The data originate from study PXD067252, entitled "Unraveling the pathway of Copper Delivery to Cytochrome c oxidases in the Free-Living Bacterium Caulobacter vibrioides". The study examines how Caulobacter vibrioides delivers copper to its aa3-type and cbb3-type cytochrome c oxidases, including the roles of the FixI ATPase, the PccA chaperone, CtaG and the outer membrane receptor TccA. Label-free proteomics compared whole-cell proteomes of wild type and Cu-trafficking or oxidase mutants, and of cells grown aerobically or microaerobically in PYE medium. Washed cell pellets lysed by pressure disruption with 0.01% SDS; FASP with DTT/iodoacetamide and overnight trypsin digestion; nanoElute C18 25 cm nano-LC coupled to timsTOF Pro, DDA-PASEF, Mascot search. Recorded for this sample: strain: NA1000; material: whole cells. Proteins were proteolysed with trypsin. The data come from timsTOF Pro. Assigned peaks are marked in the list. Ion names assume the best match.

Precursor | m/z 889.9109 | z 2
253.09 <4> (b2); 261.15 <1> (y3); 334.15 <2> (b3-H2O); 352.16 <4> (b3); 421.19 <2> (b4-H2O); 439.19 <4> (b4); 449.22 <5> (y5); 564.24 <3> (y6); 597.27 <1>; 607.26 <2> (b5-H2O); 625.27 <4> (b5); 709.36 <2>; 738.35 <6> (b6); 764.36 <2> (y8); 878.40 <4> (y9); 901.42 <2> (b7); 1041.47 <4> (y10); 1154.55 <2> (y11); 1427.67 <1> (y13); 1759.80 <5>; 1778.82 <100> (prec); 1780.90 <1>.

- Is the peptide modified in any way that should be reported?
  The answer is no.

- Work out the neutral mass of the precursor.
  1777.807 Da, obtained as 2 × (m/z − 1.00728).

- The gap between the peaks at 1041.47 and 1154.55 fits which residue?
  The gap equals 113.08 and corresponds to leucine or isoleucine (L/I), which has a residue mass of 113.08.

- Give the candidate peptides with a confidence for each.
  HDVSWLYNSLDGMGGK, probability 0.99

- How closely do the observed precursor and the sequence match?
  The theoretical value, m/z 889.9120, yields a relative error of -1.2 ppm.

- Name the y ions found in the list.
  y3, y5, y6, y8, y9, y10, y11 and y13.

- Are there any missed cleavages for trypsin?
  None present.